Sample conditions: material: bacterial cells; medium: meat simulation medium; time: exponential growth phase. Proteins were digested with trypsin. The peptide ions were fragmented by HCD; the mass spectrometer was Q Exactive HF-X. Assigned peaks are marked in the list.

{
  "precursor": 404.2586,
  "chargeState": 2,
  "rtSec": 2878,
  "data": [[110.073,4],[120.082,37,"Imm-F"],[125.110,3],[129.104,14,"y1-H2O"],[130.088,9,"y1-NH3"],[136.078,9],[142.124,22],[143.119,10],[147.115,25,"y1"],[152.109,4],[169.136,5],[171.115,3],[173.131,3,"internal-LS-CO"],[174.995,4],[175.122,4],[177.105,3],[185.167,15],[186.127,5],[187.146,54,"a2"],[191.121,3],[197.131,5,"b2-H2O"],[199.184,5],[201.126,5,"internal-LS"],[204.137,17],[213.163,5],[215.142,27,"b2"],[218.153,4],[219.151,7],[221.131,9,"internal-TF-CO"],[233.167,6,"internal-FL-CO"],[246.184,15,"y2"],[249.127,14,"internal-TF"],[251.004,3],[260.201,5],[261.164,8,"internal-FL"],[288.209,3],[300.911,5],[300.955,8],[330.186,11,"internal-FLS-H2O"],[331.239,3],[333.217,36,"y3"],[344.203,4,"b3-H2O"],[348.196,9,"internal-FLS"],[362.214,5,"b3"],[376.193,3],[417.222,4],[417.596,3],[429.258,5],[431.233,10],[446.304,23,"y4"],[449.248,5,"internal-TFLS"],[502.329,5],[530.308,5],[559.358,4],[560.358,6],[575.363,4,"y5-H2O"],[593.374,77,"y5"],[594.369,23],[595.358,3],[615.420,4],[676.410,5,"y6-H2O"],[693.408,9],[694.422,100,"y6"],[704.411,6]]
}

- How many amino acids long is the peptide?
  It has 7 residues.

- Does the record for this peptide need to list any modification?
  None.

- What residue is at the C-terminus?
  The residue is lysine (K).

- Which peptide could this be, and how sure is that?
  {"ITFLSVK": "99%"}

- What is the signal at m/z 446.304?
  m/z 446.304 represents y4, namely the last 4 residues (LSVK), charge 1+.

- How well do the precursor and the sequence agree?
  Calculation gives m/z 404.2524, hence an error of +15.4 ppm.

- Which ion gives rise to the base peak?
  mz=694.422; ion=y6; description=the last 6 residues (TFLSVK), charge 1+

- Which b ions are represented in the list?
  b2 and b3.